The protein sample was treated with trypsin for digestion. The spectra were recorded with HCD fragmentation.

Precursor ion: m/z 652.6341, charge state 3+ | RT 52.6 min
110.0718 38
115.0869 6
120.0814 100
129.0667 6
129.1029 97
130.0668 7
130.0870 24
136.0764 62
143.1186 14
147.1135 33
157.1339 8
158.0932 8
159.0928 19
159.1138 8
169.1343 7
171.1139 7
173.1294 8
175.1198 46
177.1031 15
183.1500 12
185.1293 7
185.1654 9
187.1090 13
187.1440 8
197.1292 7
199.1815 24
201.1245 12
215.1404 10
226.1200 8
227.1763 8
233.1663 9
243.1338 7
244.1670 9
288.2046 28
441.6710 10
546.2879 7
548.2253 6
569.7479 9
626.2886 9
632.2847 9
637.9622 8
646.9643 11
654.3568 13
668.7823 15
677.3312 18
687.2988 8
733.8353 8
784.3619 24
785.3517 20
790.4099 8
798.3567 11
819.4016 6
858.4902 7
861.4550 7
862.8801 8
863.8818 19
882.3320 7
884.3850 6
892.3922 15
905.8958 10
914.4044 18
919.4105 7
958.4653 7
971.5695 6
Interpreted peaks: [(158.09, "y1-NH3"), (175.12, "y1"), (288.20, "y2"), (546.29, "y4"), (548.23, "b9^2"), (646.96, "precursor-NH3^3"), (668.78, "y11-NH3^2"), (677.33, "y5"), (733.84, "y12^2"), (790.41, "y6"), (798.36, "y13^2"), (861.46, "y7"), (863.88, "y14^2"), (905.90, "y15-NH3^2"), (914.40, "y15^2"), (958.47, "y8-NH3")]
ID: KTMEINPENAIMEELR plus a calcium ion in place of two protons (+37.947 Da), site not determined (prob. 90%)